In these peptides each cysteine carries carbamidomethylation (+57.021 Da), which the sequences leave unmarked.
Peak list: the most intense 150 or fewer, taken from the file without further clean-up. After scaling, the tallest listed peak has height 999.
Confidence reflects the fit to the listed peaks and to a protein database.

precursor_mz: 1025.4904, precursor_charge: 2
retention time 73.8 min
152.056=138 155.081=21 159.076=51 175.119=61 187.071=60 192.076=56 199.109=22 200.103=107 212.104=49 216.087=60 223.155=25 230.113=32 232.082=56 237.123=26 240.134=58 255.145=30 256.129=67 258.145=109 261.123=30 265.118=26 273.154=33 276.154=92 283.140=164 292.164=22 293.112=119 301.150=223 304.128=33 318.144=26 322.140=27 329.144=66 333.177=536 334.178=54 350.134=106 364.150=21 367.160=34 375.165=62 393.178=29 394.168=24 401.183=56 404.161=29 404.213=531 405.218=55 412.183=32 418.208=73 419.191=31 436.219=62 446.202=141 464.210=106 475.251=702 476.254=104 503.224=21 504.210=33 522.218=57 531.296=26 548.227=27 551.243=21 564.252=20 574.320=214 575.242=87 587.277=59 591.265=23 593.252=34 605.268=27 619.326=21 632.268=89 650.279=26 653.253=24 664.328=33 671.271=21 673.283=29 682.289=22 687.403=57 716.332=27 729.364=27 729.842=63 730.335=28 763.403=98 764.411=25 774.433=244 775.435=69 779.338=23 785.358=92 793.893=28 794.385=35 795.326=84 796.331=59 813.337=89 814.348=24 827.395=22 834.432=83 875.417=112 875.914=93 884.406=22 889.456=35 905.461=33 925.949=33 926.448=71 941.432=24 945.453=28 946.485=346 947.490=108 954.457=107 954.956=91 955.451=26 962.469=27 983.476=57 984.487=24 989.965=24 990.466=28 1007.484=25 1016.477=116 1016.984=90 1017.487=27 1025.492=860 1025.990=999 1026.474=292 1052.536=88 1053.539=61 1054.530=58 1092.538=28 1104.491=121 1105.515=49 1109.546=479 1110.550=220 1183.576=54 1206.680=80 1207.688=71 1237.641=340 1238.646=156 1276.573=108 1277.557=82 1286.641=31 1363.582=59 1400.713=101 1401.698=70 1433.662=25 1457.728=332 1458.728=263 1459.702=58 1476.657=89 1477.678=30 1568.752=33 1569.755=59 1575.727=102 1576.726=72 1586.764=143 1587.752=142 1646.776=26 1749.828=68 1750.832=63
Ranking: {"AAGTYEGYKYGDSLVAAGEK": "confident, 99%"}
Theoretical neutral mass: 2048.9691 Da | Protein's organism: Ruegeria pomeroyi | Measured neutral mass: 2048.966 Da
Matched peaks: 1025.990 -> parent(2+) isotope | 1025.492 -> parent(2+) | 475.251 -> y5 | 333.177 -> y3 | 404.213 -> y4 | 1109.546 -> y11 | 946.485 -> y10 | 1237.641 -> y12 | 1457.728 -> y14 | 1458.728 -> y14 isotope | 774.433 -> y8 | 301.150 -> b4 | 1110.550 -> y11 isotope | 574.320 -> y6 | 283.140 -> b4-H2O | 1238.646 -> y12 isotope | 1586.764 -> y15 | 446.202 -> b5-H2O | 1104.491 -> b10 | 293.112 -> int(YE) | 1016.477 -> parent-H2O(2+) | 875.417 -> y16(2+) | 258.145 -> y2-H2O | 947.490 -> y10 isotope | 200.103 -> b3 | 954.457 -> y18(2+) | 350.134 -> int(YEG) | 464.210 -> b5 | 476.254 -> y5 isotope | 1575.727 -> b15 | 1400.713 -> y13 | 875.914 -> y16(2+) isotope | 276.154 -> y2 | 954.956 -> y18(2+) isotope | 1016.984 -> parent-H2O(2+) isotope | 632.268 -> b7-H2O | 1476.657 -> b14 | 813.337 -> b8 | 575.242 -> b6-H2O | 795.326 -> b8-H2O | 1576.726 -> b15 isotope | 926.448 -> y17(2+) isotope | 775.435 -> y8 isotope | 1749.828 -> y16 | 329.144 -> int(AAGE) | 729.842 -> b14-H2O(2+) | 1750.832 -> y16 isotope | 436.219 -> a5 | 187.071 -> int(EG) | 1363.582 -> b13 | 796.331 -> b8-H2O isotope | 1569.755 -> y15-NH3 | 687.403 -> y7 | 405.218 -> y4 isotope | 334.178 -> y3 isotope | 159.076 -> int(GT) | 212.104 -> int(AGT-H2O) | 889.456 -> y9 | 593.252 -> b6 | 925.949 -> y17(2+) | 1568.752 -> y15-H2O | 273.154 -> a4 | 304.128 -> int(GTY-H2O) | 230.113 -> int(AGT) | 393.178 -> int(AGTY) | 673.283 -> b13-H2O(2+) | 990.466 -> y19(2+) isotope | 945.453 -> y18-H2O(2+) | 793.893 -> y15(2+) | 322.140 -> int(GTY) | 1017.487 -> parent-H2O(2+) 2nd isotope | 729.364 -> y14(2+) | 237.123 -> int(TY-CO) | 1646.776 -> b16 | 955.451 -> y18(2+) 2nd isotope | 650.279 -> b7 | 265.118 -> int(TY) | 941.432 -> b9 | 989.965 -> y19(2+) | 292.164 -> int(YK) | 682.289 -> b13(2+) | 619.326 -> y12(2+)

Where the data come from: The study's record names Alteromonas macleodii and Ruegeria pomeroyi DSS-3. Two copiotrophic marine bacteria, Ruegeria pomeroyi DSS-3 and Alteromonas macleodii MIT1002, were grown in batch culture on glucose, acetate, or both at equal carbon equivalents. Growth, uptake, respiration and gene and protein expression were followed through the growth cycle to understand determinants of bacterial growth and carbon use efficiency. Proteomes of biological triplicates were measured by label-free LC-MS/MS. Sample conditions: strain: DSS-3; material: cells; medium: glucose + acetate. The proteins were cleaved with trypsin. MS instrument: Orbitrap Fusion.